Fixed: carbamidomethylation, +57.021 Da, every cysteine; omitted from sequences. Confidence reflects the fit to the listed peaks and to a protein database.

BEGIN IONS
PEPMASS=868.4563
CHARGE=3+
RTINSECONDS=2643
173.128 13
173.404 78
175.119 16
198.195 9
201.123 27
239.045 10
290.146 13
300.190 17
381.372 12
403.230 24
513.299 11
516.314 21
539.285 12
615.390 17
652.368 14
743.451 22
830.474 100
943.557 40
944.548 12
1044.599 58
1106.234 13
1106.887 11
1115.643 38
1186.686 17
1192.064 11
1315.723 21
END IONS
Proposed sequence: SIVTSSIGANTQEEAATLSQVLLDR 99%
Error: +0.8 ppm | Bonds covered: 14 of 24 | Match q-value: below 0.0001 | Source protein: Phage-like baseplate assembly protein (FEAC_27600, A0A0D8FQF9) | Residues: 252-276 | Cleavage: one end was not made by the enzyme | Order not shown by the fragments: S1-I2, T4-E13
Peak labels:
173.128  a2
175.119  y1
201.123  b2
290.146  y2
300.190  b3
403.230  y3
516.314  y4
615.390  y5
743.451  y6
830.474  y7
943.557  y8
1044.599  y9
1115.643  y10
1186.686  y11
1315.723  y12

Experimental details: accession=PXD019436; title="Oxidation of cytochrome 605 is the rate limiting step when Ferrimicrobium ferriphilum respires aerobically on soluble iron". The analysed material came from Ferrimicrobium acidiphilum DSM 19497. Cleavage enzyme: trypsin. These are HCD spectra acquired on Orbitrap Fusion.